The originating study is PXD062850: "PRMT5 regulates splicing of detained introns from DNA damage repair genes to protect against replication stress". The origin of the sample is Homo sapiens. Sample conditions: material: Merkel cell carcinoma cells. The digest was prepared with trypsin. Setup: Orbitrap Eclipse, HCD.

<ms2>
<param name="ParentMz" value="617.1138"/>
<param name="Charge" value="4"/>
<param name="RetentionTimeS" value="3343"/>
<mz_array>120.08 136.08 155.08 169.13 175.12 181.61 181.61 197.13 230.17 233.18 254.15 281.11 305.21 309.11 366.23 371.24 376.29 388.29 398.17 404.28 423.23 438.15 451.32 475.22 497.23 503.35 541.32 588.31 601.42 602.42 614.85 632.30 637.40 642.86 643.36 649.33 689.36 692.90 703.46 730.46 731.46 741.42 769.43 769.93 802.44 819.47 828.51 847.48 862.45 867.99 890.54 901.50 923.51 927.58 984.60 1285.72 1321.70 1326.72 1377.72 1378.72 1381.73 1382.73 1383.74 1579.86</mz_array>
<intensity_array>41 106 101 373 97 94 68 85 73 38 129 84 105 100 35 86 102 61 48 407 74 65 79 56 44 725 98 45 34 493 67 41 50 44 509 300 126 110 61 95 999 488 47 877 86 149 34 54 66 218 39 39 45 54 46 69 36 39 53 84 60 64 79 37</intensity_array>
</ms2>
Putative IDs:
- [+304.2071]-VVVEPVGPVGFK[+304.2071]PETFR [99%]
Error: -3.2 ppm; Intensity explained: 76%; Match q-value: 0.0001
Peaks accounted for: 120.08 = immonium F, 155.08 = int(GP), 169.13 = int(PV-CO), 175.12 = y1, 197.13 = int(PV), 254.15 = int(PVG), 305.21 = cleaved tag, 376.29 = a1, 404.28 = b1, 423.23 = y3, 503.35 = b2, 541.32 = y6++, 602.42 = b3, 614.85 = y7++, 632.30 = y5-NH3, 637.40 = int(GFK[+304.2071]), 643.36 = y8++, 649.33 = y5, 692.90 = y9++, 703.46 = a4, 731.46 = b4, 741.42 = y10++, 769.93 = y11++, 819.47 = y12++, 828.51 = b5, 867.99 = y13++, 923.51 = y14-H2O++, 927.58 = b6, 984.60 = b7, 1285.72 = y8